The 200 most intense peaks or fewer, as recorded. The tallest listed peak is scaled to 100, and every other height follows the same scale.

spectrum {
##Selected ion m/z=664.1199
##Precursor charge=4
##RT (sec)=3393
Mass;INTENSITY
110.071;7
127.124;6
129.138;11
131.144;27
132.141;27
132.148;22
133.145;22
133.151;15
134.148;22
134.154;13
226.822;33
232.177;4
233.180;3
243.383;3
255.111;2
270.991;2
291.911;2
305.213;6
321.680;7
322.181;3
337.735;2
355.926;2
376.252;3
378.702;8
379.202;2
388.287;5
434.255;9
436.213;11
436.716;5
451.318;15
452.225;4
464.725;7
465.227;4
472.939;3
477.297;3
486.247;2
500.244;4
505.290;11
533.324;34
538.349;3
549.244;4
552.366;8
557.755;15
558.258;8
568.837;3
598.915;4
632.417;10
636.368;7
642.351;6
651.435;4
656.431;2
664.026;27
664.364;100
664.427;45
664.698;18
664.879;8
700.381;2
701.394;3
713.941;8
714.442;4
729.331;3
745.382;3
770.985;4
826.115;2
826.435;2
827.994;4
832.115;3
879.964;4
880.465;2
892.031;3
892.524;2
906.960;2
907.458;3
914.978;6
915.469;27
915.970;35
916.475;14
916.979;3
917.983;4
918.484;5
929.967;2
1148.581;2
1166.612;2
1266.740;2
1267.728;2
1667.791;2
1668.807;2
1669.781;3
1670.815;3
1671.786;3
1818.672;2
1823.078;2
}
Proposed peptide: [TMTpro]-AEHNDGADIDDLK[TMTpro]VTK[TMTpro]
Probability correct: 0.99
Runners-up: none close
Molecular formula: C96[13C]21H192N24[15N]6O38
Intensity explained: 41%
Cleavages seen: 14 of 15
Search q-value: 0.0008
Precursor neutral mass: 2652.450 Da
Order not fixed by the main ion series: L12-K13
Peak assignments:
m/z 451.318: y1
m/z 552.366: y2
m/z 651.435: y3
m/z 598.915: y5++
m/z 656.431: y6++
m/z 713.941: y7++
m/z 827.994: y9++
m/z 892.031: y11++
m/z 376.252: b1
m/z 505.290: b2
m/z 642.351: b3
m/z 321.680: b3++
m/z 378.702: b4++
m/z 436.213: b5++
m/z 464.725: b6++
m/z 500.244: b7++
m/z 557.755: b8++
m/z 729.331: b11++
m/z 549.244: b8-NH3++
m/z 477.297: a2
m/z 110.071: Imm-H
m/z 305.213: whole tag
m/z 127.124: tag reporter
m/z 129.138: tag reporter
m/z 131.144: tag reporter
m/z 132.141: tag reporter
m/z 132.148: tag reporter
m/z 133.145: tag reporter
m/z 133.151: tag reporter
m/z 134.148: tag reporter
m/z 134.154: tag reporter
m/z 322.181: b3++ isotope
m/z 379.202: b4++ isotope
m/z 436.716: b5++ isotope
m/z 465.227: b6++ isotope
m/z 558.258: b8++ isotope
m/z 714.442: y7++ isotope
m/z 892.524: y11++ isotope

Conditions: The protease here was trypsin. The instrument used was Orbitrap Fusion Lumos.